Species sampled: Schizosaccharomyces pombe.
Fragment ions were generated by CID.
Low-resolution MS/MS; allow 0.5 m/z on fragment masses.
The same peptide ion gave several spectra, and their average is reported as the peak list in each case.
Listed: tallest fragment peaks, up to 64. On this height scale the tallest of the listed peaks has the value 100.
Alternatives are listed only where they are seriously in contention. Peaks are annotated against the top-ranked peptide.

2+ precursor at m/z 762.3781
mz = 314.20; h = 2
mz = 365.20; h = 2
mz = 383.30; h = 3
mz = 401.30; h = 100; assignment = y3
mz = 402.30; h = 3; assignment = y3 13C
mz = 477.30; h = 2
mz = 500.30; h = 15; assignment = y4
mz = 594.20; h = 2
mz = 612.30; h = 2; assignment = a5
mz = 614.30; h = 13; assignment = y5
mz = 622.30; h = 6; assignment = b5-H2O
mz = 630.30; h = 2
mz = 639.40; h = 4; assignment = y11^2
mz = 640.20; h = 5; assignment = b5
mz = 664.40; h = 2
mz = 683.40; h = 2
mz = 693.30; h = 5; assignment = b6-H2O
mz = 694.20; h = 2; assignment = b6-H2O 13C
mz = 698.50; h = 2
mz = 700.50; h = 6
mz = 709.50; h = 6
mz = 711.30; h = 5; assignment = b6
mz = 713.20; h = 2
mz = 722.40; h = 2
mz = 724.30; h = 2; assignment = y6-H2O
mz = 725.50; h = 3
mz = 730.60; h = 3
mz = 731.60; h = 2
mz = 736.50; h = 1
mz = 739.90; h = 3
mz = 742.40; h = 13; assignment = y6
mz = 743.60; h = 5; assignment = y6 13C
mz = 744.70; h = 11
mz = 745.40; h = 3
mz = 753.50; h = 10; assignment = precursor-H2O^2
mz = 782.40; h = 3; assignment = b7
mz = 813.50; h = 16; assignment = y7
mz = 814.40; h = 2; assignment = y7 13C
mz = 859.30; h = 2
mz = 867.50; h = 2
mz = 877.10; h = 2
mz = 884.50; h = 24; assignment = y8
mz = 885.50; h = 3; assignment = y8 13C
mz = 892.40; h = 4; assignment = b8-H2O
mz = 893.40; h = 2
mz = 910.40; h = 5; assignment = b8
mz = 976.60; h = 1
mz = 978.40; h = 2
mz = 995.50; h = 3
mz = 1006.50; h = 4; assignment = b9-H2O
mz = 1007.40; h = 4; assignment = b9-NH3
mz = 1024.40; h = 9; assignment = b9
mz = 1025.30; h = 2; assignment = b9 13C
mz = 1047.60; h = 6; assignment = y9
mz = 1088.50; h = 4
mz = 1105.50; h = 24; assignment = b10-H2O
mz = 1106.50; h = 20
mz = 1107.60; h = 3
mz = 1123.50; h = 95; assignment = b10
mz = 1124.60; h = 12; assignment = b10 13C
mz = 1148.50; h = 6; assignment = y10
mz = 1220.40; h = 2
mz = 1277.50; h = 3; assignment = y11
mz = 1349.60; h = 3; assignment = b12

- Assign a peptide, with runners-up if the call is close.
  FVETYAAQNVPER, probability 0.99

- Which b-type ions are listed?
  b5, b6, b7, b8, b9, b10 and b12.